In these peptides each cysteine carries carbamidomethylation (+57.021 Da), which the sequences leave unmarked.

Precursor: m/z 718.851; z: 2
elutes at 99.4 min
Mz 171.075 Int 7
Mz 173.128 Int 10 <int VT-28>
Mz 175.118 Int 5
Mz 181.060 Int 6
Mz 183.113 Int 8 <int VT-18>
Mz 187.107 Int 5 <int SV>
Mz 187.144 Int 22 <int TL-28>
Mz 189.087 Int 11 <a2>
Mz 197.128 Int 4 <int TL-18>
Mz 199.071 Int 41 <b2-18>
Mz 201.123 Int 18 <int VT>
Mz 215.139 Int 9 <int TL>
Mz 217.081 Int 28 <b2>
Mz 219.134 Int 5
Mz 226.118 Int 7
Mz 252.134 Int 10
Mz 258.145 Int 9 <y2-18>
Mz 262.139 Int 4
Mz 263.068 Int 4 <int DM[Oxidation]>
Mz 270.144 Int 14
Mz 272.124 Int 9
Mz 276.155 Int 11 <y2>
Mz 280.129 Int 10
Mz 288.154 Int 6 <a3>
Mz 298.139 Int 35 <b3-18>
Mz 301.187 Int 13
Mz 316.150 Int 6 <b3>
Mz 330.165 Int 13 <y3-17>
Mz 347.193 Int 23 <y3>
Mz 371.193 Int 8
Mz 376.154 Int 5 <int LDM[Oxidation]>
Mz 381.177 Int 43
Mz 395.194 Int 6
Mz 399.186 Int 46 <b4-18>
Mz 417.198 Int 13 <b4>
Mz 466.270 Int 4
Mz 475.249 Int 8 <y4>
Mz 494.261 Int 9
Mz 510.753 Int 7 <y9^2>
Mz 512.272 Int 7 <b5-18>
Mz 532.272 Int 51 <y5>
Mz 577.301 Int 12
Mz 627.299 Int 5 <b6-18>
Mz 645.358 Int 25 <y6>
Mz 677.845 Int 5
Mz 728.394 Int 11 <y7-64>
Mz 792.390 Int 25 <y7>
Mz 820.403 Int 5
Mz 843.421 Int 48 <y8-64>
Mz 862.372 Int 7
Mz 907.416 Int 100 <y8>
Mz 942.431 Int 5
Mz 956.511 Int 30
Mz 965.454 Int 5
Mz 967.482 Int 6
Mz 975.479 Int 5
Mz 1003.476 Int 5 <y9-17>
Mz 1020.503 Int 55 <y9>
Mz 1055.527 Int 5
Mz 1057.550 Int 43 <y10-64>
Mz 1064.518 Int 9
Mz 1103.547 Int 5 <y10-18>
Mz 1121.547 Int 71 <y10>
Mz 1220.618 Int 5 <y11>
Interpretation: ESVTLDM[Oxidation]LGQAEK
Confidence: confident
Modified residues: oxidation on M7
Share of listed intensity explained: 76%
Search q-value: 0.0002
Taxon: Aquifex aeolicus

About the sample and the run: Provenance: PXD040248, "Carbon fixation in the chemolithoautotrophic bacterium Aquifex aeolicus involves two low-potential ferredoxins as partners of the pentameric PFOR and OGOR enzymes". Sample origin: Aquifex aeolicus. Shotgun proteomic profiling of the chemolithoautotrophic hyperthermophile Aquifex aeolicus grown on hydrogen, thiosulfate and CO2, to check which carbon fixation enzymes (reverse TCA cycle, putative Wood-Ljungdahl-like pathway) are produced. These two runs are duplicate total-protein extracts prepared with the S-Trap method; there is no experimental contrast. Sample conditions: strain: VF5; material: cells; medium: SME mineral medium with thiosulfate under H2/CO2; time: late exponential phase; extract: total protein extract (5% SDS), S-Trap digestion. Protein digestion was performed with trypsin. Mass spectrometer Q Exactive, fragmentation HCD.